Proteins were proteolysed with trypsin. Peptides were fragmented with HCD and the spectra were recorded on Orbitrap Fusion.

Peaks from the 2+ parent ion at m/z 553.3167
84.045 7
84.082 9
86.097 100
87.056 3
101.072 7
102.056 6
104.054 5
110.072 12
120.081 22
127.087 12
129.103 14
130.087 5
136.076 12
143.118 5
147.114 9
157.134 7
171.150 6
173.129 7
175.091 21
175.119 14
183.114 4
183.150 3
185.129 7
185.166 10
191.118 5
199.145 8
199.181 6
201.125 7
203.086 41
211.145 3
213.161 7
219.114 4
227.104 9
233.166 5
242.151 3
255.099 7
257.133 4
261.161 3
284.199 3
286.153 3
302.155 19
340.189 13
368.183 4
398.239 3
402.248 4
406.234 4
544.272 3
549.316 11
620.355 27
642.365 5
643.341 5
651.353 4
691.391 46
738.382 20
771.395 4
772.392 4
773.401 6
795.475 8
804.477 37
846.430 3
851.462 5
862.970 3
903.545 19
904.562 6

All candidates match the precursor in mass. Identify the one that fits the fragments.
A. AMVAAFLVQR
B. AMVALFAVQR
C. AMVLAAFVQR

C, which is AMVLAAFVQR. Matched fragment ions of the b and y series: 6 for A, 7 for B and 9 for C.

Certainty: 99%
Fragment annotation:
| m/z | ion |
|---|---|
| 86.097 | L/I immonium |
| 691.391 | y6 |
| 203.086 | b2 |
| 804.477 | y7 |
| 620.355 | y5 |
| 120.081 | F immonium |
| 175.091 | a2 |
| 302.155 | b3 |
| 903.545 | y8 |
| 175.119 | y1 |
| 549.316 | y4 |
| 185.166 | internal VL-CO |
| 157.134 | internal LA-CO |
| 101.072 | Q immonium |
| 213.161 | internal VL |
| 84.045 | Q-NH3 immonium |
| 185.129 | internal LA |
| 104.054 | M immonium |
| 191.118 | internal AF-CO |
| 219.114 | internal AF |
| 402.248 | y3 |
| 286.153 | y2-NH3 |
| 284.199 | internal VLA |